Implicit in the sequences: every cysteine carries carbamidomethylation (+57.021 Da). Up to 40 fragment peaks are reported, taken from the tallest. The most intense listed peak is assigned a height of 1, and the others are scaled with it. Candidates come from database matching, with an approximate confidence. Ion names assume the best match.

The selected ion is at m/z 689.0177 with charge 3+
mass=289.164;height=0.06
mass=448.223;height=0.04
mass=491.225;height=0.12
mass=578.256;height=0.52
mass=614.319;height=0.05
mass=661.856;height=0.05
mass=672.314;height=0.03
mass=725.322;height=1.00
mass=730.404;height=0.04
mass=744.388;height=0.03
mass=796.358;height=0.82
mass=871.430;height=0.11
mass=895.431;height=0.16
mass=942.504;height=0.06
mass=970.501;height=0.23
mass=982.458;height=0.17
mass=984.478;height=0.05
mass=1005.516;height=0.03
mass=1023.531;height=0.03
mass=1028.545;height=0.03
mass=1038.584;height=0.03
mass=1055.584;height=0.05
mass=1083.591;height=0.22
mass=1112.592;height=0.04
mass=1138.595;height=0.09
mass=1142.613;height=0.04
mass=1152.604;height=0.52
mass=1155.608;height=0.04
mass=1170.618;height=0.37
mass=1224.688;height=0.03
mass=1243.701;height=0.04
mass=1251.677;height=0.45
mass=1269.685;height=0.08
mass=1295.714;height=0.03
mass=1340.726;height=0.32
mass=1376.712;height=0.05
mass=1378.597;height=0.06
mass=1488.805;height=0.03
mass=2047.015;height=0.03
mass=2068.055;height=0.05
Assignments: 289.164 is y2 +NR | 491.225 is y4 +SD | 578.256 is y5 +S | 725.322 is y6 +F | 796.358 is y7 +A | 895.431 is y8 +V | 448.223 is y8(2+) | 982.458 is y9 +S | 871.430 is b7 | 970.501 is b8 +V | 1083.591 is b9 +L | 1170.618 is b10 +S | 1269.685 is b11 +V | 1340.726 is b12 +A | 744.388 is b13(2+) +F | 1152.604 is b10-18 | 1251.677 is b11-18 | 661.856 is b12-18(2+) | 942.504 is a8 | 1055.584 is a9
Best match: FVGHTK[hydroxyisobutyryl]DVLSVAFSSDNR (90%)
Modified residues: hydroxyisobutyrylation on K6; Bond coverage: 9 of 17; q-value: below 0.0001; Protein: Small ribosomal subunit protein RACK1 (Rack1, P68040); Protein's organism: Mus musculus; Measured neutral mass: 2064.031 Da

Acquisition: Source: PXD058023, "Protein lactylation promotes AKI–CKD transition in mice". organism=Mus musculus. Enzyme used for proteolysis: trypsin. Recorded on timsTOF Pro. Processing: isotope clusters collapsed and converted to charge 1; other peaks left as measured.